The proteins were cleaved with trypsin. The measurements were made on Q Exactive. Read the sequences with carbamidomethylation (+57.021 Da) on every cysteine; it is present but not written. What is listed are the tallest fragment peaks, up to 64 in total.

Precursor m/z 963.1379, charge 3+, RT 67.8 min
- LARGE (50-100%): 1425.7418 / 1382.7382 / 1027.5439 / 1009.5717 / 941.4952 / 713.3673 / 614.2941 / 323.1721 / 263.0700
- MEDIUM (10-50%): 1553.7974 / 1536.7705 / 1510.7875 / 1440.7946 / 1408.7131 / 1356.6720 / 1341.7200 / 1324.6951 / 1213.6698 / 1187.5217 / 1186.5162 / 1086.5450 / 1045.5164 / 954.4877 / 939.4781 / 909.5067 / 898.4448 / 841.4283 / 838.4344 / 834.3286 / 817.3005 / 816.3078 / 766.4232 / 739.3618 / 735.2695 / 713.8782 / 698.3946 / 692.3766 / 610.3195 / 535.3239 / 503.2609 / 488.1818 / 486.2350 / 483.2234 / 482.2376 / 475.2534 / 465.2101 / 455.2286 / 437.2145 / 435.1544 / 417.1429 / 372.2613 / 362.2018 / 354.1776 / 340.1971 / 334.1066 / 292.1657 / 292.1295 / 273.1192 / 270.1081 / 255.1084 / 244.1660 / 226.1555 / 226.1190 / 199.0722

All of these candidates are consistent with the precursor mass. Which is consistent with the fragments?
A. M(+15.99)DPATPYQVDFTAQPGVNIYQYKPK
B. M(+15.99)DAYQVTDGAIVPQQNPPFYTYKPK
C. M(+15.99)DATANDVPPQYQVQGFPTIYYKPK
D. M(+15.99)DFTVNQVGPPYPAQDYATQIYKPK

Option C. Series b and y, matched ions: 4 for A, 6 for B, 14 for C and 6 for D.

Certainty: almost certain, 99%
Peak labels: 244.1660 -> y2 | 372.2613 -> y3 | 535.3239 -> y4 | 698.3946 -> y5 | 1009.5717 -> y8 | 1213.6698 -> y10 | 1341.7200 -> y11 | 1440.7946 -> y12 | 1027.5439 -> y17++ | 263.0700 -> b2 | 334.1066 -> b3 | 435.1544 -> b4 | 735.2695 -> b7 | 834.3286 -> b8 | 226.1555 -> y2-H2O | 1324.6951 -> y11-NH3 | 199.0722 -> b2-CH4SO | 270.1081 -> b3-CH4SO | 417.1429 -> b4-H2O | 488.1818 -> b5-H2O | 817.3005 -> b8-NH3 | 323.1721 -> int PPQ | 455.2286 -> int YYK | 475.2534 -> int PTIY | 486.2350 -> int PPQY | 614.2941 -> int PPQYQ | 713.3673 -> int PPQYQV